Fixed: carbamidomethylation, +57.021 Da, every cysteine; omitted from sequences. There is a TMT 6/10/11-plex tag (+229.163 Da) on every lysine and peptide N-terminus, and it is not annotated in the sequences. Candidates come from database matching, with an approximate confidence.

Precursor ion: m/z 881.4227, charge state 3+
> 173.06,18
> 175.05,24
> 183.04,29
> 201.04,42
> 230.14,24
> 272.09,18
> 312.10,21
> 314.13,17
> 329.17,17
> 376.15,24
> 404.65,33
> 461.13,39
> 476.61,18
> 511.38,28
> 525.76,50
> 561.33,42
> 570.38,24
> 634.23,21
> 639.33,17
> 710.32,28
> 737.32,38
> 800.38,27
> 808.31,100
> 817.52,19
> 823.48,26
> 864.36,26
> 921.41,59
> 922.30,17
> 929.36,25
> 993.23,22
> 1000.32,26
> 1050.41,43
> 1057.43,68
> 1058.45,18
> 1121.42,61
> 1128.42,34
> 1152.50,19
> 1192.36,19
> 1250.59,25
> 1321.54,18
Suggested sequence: VS[Phospho]LQALEAEAEAGAETEAM[Oxidation]LQR [99%]
Modified residues: phosphorylation on S2 and oxidation on M19 | Elemental formula: C104[13C]4H182N28[15N]O43PS | Mass error: -1.8 ppm | Matched intensity: 59% | Protein: NHS-like protein 3 (NHSL3, Q9P206) | Position in protein: 214-235 | Neutral mass: 2641.246 Da | Stretches of unproven order: S2-Q4, A8-E9, A10-E11, G13-E15, T16-E17, A18-Q21
What each peak is: [(175.05, "y1"), (329.17, "b1"), (404.65, "b5^2+"), (461.13, "b6^2+"), (525.76, "b7^2+"), (561.33, "y10^2+ or b8^2+"), (634.23, "y5"), (639.33, "b4-H3PO4"), (710.32, "b5-H3PO4"), (737.32, "b4"), (808.31, "b5"), (823.48, "b6-H3PO4"), (864.36, "y7"), (921.41, "b6"), (922.30, "b6 isotope"), (1050.41, "b7"), (1121.42, "y10"), (1152.50, "b9-H3PO4"), (1192.36, "y11"), (1250.59, "b9"), (1321.54, "y12 or b10")]

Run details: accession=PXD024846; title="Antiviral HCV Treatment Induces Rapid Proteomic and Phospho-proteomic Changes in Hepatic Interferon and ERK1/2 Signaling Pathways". The sample is from Homo sapiens. Sample details: material: liver biopsy; clinical group: chronic hepatitis C virus infection; treatment: before and after direct-acting antiviral therapy mixed in TMT plex. The measurements were made on Orbitrap Fusion. Fragment tolerance: 0.5 m/z.